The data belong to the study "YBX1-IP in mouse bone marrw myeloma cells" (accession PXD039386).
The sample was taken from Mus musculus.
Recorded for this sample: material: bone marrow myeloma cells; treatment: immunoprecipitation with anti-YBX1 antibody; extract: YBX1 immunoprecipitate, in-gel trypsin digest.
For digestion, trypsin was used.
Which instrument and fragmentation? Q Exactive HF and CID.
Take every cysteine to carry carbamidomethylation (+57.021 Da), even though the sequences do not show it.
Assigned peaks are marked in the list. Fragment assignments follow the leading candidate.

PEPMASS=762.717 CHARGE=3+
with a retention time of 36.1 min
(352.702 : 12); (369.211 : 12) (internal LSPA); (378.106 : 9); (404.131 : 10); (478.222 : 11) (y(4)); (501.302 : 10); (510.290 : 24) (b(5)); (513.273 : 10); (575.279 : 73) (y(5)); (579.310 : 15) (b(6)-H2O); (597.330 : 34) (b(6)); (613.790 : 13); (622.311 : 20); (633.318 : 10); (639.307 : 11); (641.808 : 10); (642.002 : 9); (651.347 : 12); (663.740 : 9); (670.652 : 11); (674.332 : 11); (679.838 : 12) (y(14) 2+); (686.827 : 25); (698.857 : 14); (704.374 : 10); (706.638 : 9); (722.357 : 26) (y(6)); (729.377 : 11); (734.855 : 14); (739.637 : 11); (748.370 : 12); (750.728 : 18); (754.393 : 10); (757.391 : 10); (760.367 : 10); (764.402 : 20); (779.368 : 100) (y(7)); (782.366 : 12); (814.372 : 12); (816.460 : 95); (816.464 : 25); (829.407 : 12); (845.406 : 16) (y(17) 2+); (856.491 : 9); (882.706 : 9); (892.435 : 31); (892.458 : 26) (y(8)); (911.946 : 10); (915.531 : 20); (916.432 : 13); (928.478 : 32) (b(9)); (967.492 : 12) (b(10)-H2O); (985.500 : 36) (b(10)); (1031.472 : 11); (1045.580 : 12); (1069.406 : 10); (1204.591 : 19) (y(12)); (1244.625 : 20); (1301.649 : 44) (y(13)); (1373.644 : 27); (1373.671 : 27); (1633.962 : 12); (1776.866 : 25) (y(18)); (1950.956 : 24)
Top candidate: GPLELSPAYGPPGSALGFPESSR (confidence 0.90)
Elemental formula: C103H156N26O33
Cleavages seen: 10 of 22
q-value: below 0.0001
Measured neutral mass: 2285.129 Da
Stretches of unproven order: G1-L5, P7-Y9, P12-A15, E20-R23